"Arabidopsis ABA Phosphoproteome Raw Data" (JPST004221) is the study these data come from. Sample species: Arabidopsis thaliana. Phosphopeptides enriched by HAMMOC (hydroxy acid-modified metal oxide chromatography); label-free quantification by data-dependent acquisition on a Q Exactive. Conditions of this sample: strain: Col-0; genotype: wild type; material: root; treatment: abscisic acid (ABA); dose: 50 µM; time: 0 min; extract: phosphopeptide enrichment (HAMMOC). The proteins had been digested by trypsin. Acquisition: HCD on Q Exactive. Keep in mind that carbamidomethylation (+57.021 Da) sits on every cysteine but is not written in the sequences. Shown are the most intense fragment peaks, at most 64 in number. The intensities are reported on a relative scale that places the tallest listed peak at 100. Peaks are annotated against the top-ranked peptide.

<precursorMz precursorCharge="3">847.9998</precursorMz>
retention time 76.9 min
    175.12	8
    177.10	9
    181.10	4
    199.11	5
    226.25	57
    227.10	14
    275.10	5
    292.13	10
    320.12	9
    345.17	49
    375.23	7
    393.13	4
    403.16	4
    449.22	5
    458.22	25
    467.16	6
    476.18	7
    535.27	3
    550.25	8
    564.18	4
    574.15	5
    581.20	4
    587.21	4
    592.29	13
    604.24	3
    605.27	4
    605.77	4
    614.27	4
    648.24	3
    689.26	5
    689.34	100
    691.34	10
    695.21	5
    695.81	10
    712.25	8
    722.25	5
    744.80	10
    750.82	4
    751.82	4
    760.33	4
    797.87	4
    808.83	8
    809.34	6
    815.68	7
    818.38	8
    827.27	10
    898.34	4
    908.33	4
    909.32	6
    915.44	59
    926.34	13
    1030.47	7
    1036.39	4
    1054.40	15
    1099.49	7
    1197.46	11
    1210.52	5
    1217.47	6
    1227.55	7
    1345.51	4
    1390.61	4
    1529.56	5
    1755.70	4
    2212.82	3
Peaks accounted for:
* 175.12 = y1
* 375.23 = y3
* 535.27 = y4
* 592.29 = y5
* 689.34 = y6
* 345.17 = y6(2+)
* 818.38 = y7
* 915.44 = y8
* 458.22 = y8(2+)
* 1030.47 = y9
* 1197.46 = y10
* 744.80 = y12(2+)
* 808.83 = y13(2+)
* 320.12 = b3
* 467.16 = b4
* 581.20 = b5
* 712.25 = b6
* 827.27 = b7
* 926.34 = b8
* 1054.40 = b9
* 1217.47 = b10
* 1345.51 = b11
* 449.22 = y8-18(2+)
* 1099.49 = y10-98
* 550.25 = y10-98(2+)
* 1227.55 = y11-98
* 614.27 = y11-98(2+)
* 1390.61 = y12-98
* 695.81 = y12-98(2+)
* 403.16 = b4-64
* 564.18 = b5-17
* 648.24 = b6-64
* 695.21 = b6-17
* 908.33 = b8-18
* 909.32 = b8-17
* 1036.39 = b9-18
* 1529.56 = b13-98
* 177.10 = a2
* 292.13 = a3
* 898.34 = a8
* 199.11 = int(PE-28)
* 227.10 = int(PE)
* 574.15 = int(YQS[Phospho]D)
Proposed peptides:
1. GFDM[Oxidation]NMDVQYQS[Phospho]DPEPGCSIR | secure, 99%
PTMs: oxidation on M4 and phosphorylation on S12
Calculated monoisotopic mass: 2540.9648 Da
Backbone bonds with an ion: 17 of 20